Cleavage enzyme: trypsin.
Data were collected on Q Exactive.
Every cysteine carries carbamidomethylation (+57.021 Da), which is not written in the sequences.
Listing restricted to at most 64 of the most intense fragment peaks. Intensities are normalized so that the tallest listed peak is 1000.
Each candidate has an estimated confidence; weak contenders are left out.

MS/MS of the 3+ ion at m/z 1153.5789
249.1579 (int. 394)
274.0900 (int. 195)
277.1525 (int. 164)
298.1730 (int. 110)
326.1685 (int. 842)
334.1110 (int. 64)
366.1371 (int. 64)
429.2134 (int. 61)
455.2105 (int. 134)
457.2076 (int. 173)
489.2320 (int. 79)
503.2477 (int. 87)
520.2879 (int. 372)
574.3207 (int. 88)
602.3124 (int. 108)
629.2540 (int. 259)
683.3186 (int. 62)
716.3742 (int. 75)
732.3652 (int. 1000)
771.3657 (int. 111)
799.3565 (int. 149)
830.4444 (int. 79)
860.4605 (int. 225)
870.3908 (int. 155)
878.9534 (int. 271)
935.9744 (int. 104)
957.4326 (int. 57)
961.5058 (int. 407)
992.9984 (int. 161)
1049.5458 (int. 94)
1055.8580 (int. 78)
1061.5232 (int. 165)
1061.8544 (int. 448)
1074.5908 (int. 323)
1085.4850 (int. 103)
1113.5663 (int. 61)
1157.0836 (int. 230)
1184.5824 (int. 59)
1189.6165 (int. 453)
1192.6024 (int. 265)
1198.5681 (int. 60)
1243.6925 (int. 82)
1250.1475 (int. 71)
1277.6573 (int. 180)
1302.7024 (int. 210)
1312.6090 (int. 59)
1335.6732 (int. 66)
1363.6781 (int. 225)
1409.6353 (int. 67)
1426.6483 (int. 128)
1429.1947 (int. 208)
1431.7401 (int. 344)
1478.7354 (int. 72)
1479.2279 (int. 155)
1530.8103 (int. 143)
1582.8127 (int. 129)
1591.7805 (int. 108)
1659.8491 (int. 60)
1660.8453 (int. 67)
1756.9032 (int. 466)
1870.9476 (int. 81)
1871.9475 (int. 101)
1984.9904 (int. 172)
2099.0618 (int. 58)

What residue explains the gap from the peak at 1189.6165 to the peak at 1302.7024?
Gap: 113.0859 | Match: leucine or isoleucine (L/I) | Residue mass: 113.0841

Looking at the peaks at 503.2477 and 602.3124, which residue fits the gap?
The two peaks differ by 99.0647; this matches valine (V), residue mass 99.0684.

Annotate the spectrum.
520.2879 (y4+), 732.3652 (y6+ +PD), 860.4605 (y7+ +K), 961.5058 (y8+ +T), 1074.5908 (y9+ +I), 1189.6165 (y10+ +D), 1302.7024 (y11+ +I), 1431.7401 (y12+ +E), 716.3742 (y12++), 1530.8103 (y13+ +V), 1659.8491 (y14+ +E), 1756.9032 (y15+ +P), 878.9534 (y15++), 1870.9476 (y16+ +N), 935.9744 (y16++), 1984.9904 (y17+ +N), 992.9984 (y17++), 1049.5458 (y18++ +I), 1113.5663 (y19++ +Q), 1157.0836 (y20++ +S), 1192.6024 (y21++ +A), 1277.6573 (y23++ +GL), 1363.6781 (y25++ +GD), 1429.1947 (y26++ +M), 1478.7354 (y27++ +V), 1591.7805 (y29++ +PE), 1061.5232 (y29+++), 277.1525 (b2+ +YL), 503.2477 (b4+ +PE), 602.3124 (b5+ +V), 249.1579 (a2+), 574.3207 (a5+), 326.1685 (internal PEV), 455.2105 (internal PEVE), 457.2076 (internal PEVM), 629.2540 (internal PEVMGD), 683.3186 (internal PEVEID), 1061.8544 (y29+++ iso1), 1479.2279 (y27++ iso1), 1660.8453 (y14+ iso1), 1871.9475 (y16+ iso1)

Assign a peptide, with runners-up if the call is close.
YLPEVMGDGLASQINNPEVEIDITKPDMTIR
Assignment confidence: 99%